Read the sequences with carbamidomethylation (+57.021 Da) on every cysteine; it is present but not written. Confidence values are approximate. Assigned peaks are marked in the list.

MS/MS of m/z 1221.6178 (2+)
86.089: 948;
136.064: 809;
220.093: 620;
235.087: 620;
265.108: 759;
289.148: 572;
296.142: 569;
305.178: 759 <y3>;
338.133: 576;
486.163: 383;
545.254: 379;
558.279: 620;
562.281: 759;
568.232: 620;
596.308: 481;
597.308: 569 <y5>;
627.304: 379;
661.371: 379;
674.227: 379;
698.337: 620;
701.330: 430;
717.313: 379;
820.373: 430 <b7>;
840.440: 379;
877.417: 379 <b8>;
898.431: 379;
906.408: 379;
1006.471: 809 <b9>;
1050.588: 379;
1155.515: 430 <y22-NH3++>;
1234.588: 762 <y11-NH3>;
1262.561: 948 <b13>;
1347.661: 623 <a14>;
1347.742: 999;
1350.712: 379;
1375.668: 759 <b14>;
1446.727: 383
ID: DRNGFVMGEGAGALVLEEYESAK [0.90]
PTMs: none; Molecular formula: C105H164N28O37S; Monoisotopic mass: 2441.1533 Da; Precursor mass error: +27.7 ppm; Explained intensity: 31%; Bond coverage: 7 of 22; Order not fixed by the main ion series: D1-M7, G10-A13, V15-E18, Y19-E20, S21-K23

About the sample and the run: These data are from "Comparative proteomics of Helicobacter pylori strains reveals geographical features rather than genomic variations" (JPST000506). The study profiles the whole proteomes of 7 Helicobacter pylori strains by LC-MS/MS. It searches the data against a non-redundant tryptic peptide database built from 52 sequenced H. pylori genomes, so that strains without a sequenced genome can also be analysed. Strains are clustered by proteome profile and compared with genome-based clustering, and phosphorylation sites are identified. Recorded for this sample: organism: Helicobacter pylori. Digested with trypsin.